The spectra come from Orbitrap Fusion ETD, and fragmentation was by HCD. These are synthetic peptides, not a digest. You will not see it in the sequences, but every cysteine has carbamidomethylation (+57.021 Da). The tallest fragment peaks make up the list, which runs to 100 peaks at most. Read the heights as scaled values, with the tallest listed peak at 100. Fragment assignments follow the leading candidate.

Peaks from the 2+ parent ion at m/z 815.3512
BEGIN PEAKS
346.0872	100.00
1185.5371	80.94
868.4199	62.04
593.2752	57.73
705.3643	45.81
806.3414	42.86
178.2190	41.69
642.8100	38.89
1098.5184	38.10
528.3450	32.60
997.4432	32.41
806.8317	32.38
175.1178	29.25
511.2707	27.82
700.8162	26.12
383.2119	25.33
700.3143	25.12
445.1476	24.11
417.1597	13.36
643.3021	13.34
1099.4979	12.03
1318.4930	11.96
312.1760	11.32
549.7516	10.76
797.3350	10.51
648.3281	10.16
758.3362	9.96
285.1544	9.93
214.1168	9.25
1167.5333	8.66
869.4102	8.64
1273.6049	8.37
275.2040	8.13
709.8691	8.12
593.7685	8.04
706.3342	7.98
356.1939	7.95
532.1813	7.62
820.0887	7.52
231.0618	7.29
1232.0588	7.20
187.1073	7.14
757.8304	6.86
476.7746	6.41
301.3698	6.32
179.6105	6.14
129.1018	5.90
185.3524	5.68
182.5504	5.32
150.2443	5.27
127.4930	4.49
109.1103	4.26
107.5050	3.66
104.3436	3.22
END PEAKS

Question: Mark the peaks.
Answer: y1 at 175.1178, y2 at 312.1760, y3 at 383.2119, y4 at 511.2707, y5 at 648.3281, y6 at 705.3643, y7 at 868.4199, y8 at 997.4432, y9 at 1098.5184, y9^2 at 549.7516, y10 at 1185.5371, y10^2 at 593.2752, y11^2 at 642.8100, y12^2 at 700.3143, y13^2 at 757.8304, b2 at 231.0618, b3 at 346.0872, b4 at 445.1476, b5 at 532.1813, b12 at 1318.4930, y10-18 at 1167.5333, a4 at 417.1597, precursor-18^2 at 806.3414, precursor-17^2 at 806.8317, internal-VS at 187.1073, y10^2 isotope at 593.7685, y11^2 isotope at 643.3021, y12^2 isotope at 700.8162, y13^2 isotope at 758.3362, y7 isotope at 869.4102

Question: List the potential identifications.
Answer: DDDVSTEYGHQAHR
Est. probability: 99%